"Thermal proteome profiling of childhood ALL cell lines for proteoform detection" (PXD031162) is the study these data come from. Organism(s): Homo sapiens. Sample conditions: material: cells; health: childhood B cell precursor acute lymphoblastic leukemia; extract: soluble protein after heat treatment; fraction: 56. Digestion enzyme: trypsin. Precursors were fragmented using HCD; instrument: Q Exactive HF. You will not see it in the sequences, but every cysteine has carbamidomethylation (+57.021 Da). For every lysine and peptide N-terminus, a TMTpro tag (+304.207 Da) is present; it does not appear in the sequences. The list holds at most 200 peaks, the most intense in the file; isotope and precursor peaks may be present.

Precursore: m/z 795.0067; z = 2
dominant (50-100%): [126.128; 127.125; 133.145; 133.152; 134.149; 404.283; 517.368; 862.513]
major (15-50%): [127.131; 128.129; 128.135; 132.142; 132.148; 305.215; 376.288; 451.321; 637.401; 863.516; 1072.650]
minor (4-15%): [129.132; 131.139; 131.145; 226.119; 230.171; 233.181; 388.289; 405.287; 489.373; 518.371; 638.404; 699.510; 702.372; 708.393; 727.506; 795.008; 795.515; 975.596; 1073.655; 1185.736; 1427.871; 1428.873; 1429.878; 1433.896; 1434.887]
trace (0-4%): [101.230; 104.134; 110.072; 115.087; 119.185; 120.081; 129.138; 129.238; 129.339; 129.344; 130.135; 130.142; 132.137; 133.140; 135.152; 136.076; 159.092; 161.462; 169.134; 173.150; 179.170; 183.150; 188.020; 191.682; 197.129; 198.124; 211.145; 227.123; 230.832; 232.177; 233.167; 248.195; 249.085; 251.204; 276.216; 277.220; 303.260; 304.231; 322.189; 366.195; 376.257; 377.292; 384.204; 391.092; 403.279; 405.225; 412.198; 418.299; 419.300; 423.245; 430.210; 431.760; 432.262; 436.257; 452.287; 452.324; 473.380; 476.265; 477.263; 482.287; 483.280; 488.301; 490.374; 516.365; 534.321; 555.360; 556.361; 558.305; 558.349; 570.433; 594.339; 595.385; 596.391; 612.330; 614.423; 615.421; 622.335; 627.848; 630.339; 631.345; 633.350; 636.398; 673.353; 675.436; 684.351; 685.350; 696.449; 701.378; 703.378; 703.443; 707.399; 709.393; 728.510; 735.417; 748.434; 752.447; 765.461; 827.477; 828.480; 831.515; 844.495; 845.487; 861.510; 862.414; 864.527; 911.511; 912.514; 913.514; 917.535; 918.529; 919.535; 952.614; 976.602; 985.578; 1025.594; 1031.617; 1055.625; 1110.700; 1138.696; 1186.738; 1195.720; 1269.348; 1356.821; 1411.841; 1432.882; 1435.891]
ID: VIPLPQWK
Probability correct: 0.99
Runners-up: n/a
Mods: only the fixed ones | Precursor error: -0.6 ppm | Share of listed intensity explained: 86% | Bonds covered: 7 of 7 | From protein: SAGA-associated factor 29 (SGF29, Q96ES7) | Position in protein: 210-217
Fragment assignments: 126.128 [tag reporter] | 127.125 [tag reporter] | 127.131 [tag reporter] | 128.129 [tag reporter] | 128.135 [tag reporter] | 129.132 [tag reporter] | 129.138 [tag reporter] | 130.135 [tag reporter] | 130.142 [tag reporter] | 131.139 [tag reporter] | 131.145 [tag reporter] | 132.137 [tag reporter] | 132.142 [tag reporter] | 132.148 [tag reporter] | 133.140 [tag reporter] | 133.145 [tag reporter] | 133.152 [tag reporter] | 134.149 [tag reporter] | 135.152 [tag reporter] | 159.092 [imm. W] | 183.150 [int IP-CO] | 198.124 [int PQ-CO] | 211.145 [int IP] | 226.119 [int PQ] | 227.123 [int PQ isotope] | 305.215 [intact tag] | 376.288 [a1+] | 377.292 [a1+ isotope] | 404.283 [b1+] | 405.287 [b1+ isotope] | 412.198 [int PQW] | 423.245 [y4-NH3++] | 431.760 [y4++] | 432.262 [y4++ isotope] | 436.257 [int PLPQ] | 451.321 [y1+] | 452.324 [y1+ isotope] | 488.301 [y5++] | 489.373 [a2+] | 490.374 [a2+ isotope] | 517.368 [b2+] | 518.371 [b2+ isotope] | 614.423 [b3+] | 615.421 [b3+ isotope] | 622.335 [int PLPQW] | 637.401 [y2+] | 638.404 [y2+ isotope] | 699.510 [a4+] | 727.506 [b4+] | 728.510 [b4+ isotope] | 748.434 [y3-NH3+] | 765.461 [y3+] | 795.008 [precursor++] | 795.515 [precursor++ isotope] | 845.487 [y4-NH3+] | 862.513 [y4+] | 863.516 [y4+ isotope] | 864.527 [y4+ 2nd isotope] | 952.614 [b6+] | 975.596 [y5+] | 976.602 [y5+ isotope] | 1055.625 [y6-NH3+] | 1072.650 [y6+] | 1073.655 [y6+ isotope] | 1110.700 [a7+] | 1138.696 [b7+] | 1185.736 [y7+] | 1186.738 [y7+ isotope]